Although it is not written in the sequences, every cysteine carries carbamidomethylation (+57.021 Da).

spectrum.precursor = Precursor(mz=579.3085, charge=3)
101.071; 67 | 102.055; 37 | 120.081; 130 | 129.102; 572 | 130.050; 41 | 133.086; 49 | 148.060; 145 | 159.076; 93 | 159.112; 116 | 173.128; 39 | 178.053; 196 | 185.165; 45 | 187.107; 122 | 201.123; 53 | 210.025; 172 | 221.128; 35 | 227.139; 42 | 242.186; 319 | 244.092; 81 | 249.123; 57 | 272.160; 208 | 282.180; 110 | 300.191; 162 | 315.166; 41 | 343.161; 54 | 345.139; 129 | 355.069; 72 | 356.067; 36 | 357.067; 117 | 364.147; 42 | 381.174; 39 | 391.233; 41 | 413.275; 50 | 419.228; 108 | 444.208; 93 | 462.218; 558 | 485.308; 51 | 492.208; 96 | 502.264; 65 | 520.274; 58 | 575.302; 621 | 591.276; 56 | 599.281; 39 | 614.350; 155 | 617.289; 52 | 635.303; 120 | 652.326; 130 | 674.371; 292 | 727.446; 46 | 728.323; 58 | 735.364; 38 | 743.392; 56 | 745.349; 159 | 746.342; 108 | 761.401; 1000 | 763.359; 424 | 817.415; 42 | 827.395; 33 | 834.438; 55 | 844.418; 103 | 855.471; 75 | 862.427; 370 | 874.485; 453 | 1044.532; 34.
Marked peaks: y1 +E = 148.060, y4 +KGE = 462.218, y5 +L = 575.302, y6 +V = 674.371, y7 +S = 761.401, y8 +L = 874.485, b2 +TG = 159.076, b3 +I = 272.160, b4 +F = 419.228, b5 +T = 520.274, b6 +D = 635.303, b7 +Q = 763.359, b8 +V = 862.427, y1-H2O = 130.050, y4-H2O = 444.208, y7-H2O = 743.392, b5-H2O = 502.264, b6-H2O = 617.289, b7-H2O = 745.349, b8-H2O = 844.418, b10-H2O = 1044.532, a4 = 391.233, a7 = 735.364, a8 = 834.438, internal SV-CO = 159.112, internal LS-CO = 173.128, internal SV = 187.107, internal LS = 201.123, internal FT-CO = 221.128, internal LK = 242.186, internal DQ = 244.092, internal FT = 249.123, internal VLS-H2O = 282.180, internal VLS = 300.191, internal KGE = 315.166, internal DQV = 343.161, internal TDQ = 345.139, internal FTD = 364.147, internal LSVL = 413.275, internal FTDQ = 492.208, imm. Q = 101.071, imm. E = 102.055, imm. F = 120.081
Possible identities:
#1 TGIFTDQVLSVLKGEE | 0.99
Modified residues: none
Calculated mass: 1734.9040 Da
Intensity explained: 76%
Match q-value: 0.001
Protein's organism: Homo sapiens
Neutral mass: 1734.904 Da
Order not shown by the fragments: T1-G2, K13-E15

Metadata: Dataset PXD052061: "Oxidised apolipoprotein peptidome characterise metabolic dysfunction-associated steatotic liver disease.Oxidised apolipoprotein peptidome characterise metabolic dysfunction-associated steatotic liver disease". This sample is of Homo sapiens origin. Experimental condition: material: serum. Measurement was carried out with no protease digestion. Which instrument? Q Exactive.